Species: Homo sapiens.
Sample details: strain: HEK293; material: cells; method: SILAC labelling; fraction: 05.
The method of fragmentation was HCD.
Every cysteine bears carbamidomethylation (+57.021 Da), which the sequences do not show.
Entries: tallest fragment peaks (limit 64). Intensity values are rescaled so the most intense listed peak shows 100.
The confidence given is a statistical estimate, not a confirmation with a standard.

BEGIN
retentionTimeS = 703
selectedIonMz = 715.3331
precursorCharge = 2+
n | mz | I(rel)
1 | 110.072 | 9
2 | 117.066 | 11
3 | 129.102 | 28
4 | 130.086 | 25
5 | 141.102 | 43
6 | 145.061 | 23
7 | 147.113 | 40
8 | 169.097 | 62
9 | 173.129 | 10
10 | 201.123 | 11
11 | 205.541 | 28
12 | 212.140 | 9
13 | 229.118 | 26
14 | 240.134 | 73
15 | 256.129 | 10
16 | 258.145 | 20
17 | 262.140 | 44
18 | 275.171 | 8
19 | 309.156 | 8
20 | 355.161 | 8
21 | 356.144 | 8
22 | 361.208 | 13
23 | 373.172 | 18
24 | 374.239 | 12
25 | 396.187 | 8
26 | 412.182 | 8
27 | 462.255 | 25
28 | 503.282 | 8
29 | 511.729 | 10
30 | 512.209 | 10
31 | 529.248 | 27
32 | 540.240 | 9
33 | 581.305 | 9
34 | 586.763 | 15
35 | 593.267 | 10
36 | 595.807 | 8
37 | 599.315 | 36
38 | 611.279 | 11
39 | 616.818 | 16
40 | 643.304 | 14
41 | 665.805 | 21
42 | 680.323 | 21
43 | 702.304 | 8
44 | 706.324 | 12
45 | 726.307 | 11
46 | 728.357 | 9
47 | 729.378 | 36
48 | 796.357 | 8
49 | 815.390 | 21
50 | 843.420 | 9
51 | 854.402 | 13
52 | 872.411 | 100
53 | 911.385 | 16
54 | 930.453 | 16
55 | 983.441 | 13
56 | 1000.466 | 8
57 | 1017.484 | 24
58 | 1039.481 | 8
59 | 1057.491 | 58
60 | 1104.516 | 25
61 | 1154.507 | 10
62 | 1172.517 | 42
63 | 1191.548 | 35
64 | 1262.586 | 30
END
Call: GSLDGQGSEHTVDK, 99%
Mods: none
Calculated monoisotopic mass: 1428.6481 Da
Precursor error: +2.5 ppm
Share of listed intensity explained: 61%
Protein match: Carbonic anhydrase 2 (CA2, P00918)
Protein's organism: Homo sapiens
Precursor neutral mass: 1428.652 Da
Order not fixed by the main ion series: G1-S2
Ion assignments: 110.072 [imm. H] | 117.066 [a2] | 129.102 [y1-H2O] | 130.086 [y1-NH3] | 145.061 [b2] | 147.113 [y1] | 173.129 [int(SL-CO)] | 201.123 [int(SL)] | 229.118 [int(LD)] | 240.134 [b3-H2O] | 258.145 [b3] | 262.140 [y2] | 355.161 [b4-H2O] | 361.208 [y3] | 373.172 [b4] | 412.182 [b5-H2O] | 462.255 [y4] | 529.248 [y10++] | 540.240 [b6-H2O] | 581.305 [y5-H2O] | 586.763 [y11++] | 599.315 [y5] | 643.304 [y12++] | 702.304 [b8] | 706.324 [prec-H2O++] | 728.357 [y6] | 815.390 [y7] | 854.402 [y8-H2O] | 872.411 [y8] | 983.441 [y9-NH3] | 1000.466 [y9] | 1039.481 [y10-H2O] | 1057.491 [y10] | 1154.507 [y11-H2O] | 1172.517 [y11]